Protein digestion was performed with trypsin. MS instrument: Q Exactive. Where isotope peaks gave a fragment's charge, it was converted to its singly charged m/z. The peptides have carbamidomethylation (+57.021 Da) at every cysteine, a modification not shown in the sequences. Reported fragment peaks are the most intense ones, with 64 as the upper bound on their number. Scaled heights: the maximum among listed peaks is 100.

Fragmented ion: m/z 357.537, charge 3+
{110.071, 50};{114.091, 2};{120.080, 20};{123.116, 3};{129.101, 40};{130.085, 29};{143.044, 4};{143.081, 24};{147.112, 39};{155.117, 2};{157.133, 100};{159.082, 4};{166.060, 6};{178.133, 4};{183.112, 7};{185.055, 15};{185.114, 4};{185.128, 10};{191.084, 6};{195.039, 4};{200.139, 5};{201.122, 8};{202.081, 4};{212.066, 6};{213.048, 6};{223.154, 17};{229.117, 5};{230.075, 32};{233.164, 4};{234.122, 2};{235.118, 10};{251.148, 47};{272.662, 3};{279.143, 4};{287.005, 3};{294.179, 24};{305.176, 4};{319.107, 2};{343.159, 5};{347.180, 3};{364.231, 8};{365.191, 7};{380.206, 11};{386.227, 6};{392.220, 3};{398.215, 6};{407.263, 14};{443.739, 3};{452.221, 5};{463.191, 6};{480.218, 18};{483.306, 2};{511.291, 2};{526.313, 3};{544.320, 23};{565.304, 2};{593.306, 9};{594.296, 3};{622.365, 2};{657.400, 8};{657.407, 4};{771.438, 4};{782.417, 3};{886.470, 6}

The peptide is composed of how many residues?
Peptide length = 9 residues.

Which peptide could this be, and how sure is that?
{"ALDNIHLFK": "99%"}

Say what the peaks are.
157.133 a2+ | 110.071 Imm-H | 251.148 int(IH) | 129.101 y1-H2O+ | 147.112 y1+ | 230.075 int(DN) | 130.085 y1-NH3+ | 294.179 y2+ | 544.320 y4+ | 120.080 Imm-F | 480.218 int(DNIH) | 223.154 int(IH-CO) | 407.263 y3+ | 380.206 b7-H2O++ | 185.128 b2+ | 201.122 int(LD-CO) | 364.231 int(IHL) | 365.191 int(NIH) | 886.470 y7+ | 398.215 int(HLF) | 386.227 y6++ | 229.117 int(LD) | 343.159 int(LDN) | 202.081 int(DN-CO) | 657.407 y5+ | 771.438 y6+ | 443.739 y7++ | 272.662 y4++ | 526.313 y4-H2O+

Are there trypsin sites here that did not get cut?
No missed cleavages.

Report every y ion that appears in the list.
y1, y2, y3, y4, y5, y6 and y7.

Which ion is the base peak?
Peak at m/z 157.133, assigned a2+: the first 2 residues (AL), charge 1+, minus CO.

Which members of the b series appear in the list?
b2.